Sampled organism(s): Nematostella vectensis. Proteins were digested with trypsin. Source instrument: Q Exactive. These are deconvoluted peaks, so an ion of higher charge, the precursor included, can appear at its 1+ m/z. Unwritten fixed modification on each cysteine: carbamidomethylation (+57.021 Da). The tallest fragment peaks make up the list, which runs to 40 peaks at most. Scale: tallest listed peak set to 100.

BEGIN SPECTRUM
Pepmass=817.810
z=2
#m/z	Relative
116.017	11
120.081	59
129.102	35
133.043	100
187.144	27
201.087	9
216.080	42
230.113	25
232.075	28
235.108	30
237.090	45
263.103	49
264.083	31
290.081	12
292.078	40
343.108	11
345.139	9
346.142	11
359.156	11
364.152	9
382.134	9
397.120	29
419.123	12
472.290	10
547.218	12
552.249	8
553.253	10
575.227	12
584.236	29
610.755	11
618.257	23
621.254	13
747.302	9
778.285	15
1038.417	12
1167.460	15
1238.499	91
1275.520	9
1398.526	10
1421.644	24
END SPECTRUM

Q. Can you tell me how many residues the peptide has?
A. The peptide has 13 residues.

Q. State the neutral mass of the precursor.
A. (m/z − 1.00728) × 2 = 1633.605 Da.

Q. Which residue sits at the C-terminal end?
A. Serine (S)

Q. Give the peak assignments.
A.
imm(C(cam))	133.043
b10	1238.499
imm(F)	120.081
b2	263.103
y2	237.090
int. CM	292.078
int. CM-CO	264.083
a2	235.108
y3	397.120
b9²⁺	584.236
int. AC	232.075
int. TQ	230.113
b9	1167.460
b5	621.254
int. CEE	419.123
b9-H2O²⁺	575.227
int. CE	290.081
b8	1038.417
int. EKCE	547.218
b3-H2O	346.142
int. TQE	359.156
b10-H2O²⁺	610.755
b11	1398.526
b3	364.152
int. EA	201.087
int. DTQ	345.139

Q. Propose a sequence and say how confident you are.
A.
#1 FDTQEKCEEACMS (confident)

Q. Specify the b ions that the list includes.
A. b2, b3, b5, b8, b9, b10 and b11.